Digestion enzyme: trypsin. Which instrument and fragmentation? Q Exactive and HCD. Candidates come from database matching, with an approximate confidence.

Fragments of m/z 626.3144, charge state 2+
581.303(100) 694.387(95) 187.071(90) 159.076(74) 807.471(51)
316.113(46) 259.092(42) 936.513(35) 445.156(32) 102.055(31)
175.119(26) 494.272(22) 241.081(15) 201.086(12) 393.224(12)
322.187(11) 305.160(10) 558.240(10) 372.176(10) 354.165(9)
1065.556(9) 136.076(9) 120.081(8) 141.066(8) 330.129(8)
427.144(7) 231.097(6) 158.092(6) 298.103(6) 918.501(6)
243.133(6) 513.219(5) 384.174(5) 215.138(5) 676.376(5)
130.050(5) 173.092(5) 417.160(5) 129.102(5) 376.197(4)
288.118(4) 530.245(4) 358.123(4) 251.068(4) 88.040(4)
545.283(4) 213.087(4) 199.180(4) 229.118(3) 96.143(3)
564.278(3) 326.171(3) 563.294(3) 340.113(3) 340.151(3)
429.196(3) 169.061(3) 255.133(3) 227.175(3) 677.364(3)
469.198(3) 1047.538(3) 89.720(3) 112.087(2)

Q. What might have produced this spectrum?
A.
#1 DAEELLSTAFR - 99%

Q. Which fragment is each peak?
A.
| m/z | ion |
|---|---|
| 88.040 | a1 |
| 102.055 | imm E |
| 112.087 | imm R-NH3 |
| 120.081 | imm F |
| 158.092 | y1-NH3 |
| 159.076 | a2 |
| 169.061 | b2-H2O |
| 173.092 | internal-TA |
| 175.119 | y1 |
| 187.071 | b2 |
| 199.180 | internal-LL-CO |
| 201.086 | internal-AE |
| 215.138 | internal-EL-CO |
| 227.175 | internal-LL |
| 231.097 | internal-EE-CO |
| 241.081 | internal-EE-H2O |
| 243.133 | internal-EL |
| 259.092 | internal-EE |
| 288.118 | a3 |
| 298.103 | b3-H2O |
| 305.160 | y2-NH3 |
| 316.113 | b3 |
| 322.187 | y2 |
| 330.129 | internal-AEE |
| 354.165 | internal-EEL-H2O |
| 372.176 | internal-EEL |
| 376.197 | y3-NH3 |
| 393.224 | y3 |
| 417.160 | a4 |
| 427.144 | b4-H2O |
| 445.156 | b4 |
| 494.272 | y4 |
| 530.245 | a5 |
| 558.240 | b5 |
| 563.294 | y5-H2O |
| 564.278 | y5-NH3 |
| 581.303 | y5 |
| 676.376 | y6-H2O |
| 677.364 | y6-NH3 |
| 694.387 | y6 |
| 807.471 | y7 |
| 918.501 | y8-H2O |
| 936.513 | y8 |
| 1047.538 | y9-H2O |
| 1065.556 | y9 |